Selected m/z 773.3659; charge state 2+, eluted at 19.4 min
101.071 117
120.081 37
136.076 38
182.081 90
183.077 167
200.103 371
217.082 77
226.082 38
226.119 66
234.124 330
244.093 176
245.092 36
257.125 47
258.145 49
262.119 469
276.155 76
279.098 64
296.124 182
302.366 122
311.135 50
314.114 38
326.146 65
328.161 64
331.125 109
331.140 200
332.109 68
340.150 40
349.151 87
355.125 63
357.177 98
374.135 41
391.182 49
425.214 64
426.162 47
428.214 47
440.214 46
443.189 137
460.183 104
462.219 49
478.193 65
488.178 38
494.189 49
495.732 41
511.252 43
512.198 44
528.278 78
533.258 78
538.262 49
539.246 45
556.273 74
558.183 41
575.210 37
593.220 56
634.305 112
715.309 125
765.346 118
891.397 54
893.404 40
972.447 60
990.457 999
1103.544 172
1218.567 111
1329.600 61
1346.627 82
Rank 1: AQQDLPQMTAADEK
How sure: almost certain, 99%
Mods: none
Elemental formula: C63H104N18O25S
Monoisotopic mass: 1544.7141 Da
Error: +2.1 ppm
Backbone bonds with an ion: 11 of 13
Stretches of unproven order: A1-Q2, E13-K14
Fragment ions: 990.457 -> y9, 200.103 -> b2, 244.093 -> internal QD, 1103.544 -> y10, 183.077 -> b2-NH3, 443.189 -> b4, 765.346 -> y7, 101.071 -> imm Q, 634.305 -> y6, 1218.567 -> y11, 357.177 -> internal QDL, 1346.627 -> y12, 533.258 -> y5, 528.278 -> a5, 276.155 -> y2, 556.273 -> b5, 226.119 -> internal PQ, 328.161 -> b3, 1329.600 -> y12-NH3, 972.447 -> y9-H2O, 311.135 -> b3-NH3, 391.182 -> y3, 538.262 -> b5-H2O, 462.219 -> y4, 258.145 -> y2-H2O, 257.125 -> internal QQ, 426.162 -> b4-NH3, 539.246 -> b5-NH3, 495.732 -> y9^2, 893.404 -> y8

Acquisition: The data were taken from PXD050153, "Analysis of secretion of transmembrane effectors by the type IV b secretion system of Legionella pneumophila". Taxonomy: Legionella pneumophila. Proteins were cut into peptides with trypsin. Instrument = Q Exactive; fragmentation = HCD.